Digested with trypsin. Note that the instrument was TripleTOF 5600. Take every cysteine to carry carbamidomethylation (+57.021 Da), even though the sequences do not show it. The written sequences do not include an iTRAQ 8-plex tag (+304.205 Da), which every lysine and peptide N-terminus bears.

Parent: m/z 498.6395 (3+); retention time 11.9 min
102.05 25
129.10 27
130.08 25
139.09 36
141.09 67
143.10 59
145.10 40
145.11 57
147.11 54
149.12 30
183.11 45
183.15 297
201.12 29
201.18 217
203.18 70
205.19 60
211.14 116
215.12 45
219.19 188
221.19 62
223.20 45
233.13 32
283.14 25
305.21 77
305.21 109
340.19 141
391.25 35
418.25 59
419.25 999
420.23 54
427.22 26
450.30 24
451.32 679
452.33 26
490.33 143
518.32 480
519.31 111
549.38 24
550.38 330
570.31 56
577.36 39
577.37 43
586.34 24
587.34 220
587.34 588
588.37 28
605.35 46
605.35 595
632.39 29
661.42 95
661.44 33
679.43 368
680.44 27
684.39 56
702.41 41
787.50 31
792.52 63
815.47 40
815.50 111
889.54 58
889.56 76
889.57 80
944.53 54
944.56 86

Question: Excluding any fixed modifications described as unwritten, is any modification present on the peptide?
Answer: No modifications to list.

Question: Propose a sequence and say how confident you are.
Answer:
1. NVSPIEVK (prob. 99%)

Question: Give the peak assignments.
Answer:
102.05	Imm-E
183.15	PI-CO internal
211.14	PI internal
340.19	PIE internal
391.25	a1
419.25	b1
451.32	y1
490.33	a2
518.32	b2
550.38	y2
577.36	a3
587.34	b3-H2O
605.35	b3
661.42	y3-H2O
679.43	y3
684.39	b4-H2O
702.41	b4
787.50	a5
792.52	y4
815.50	b5
889.57	y5
944.53	b6

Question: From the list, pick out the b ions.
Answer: b1, b2, b3, b4, b5 and b6.

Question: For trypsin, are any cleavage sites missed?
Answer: The peptide contains none.

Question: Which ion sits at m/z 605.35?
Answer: The ion observed at m/z 605.35 is b3. It represents the first 3 residues (NVS), charge 1+.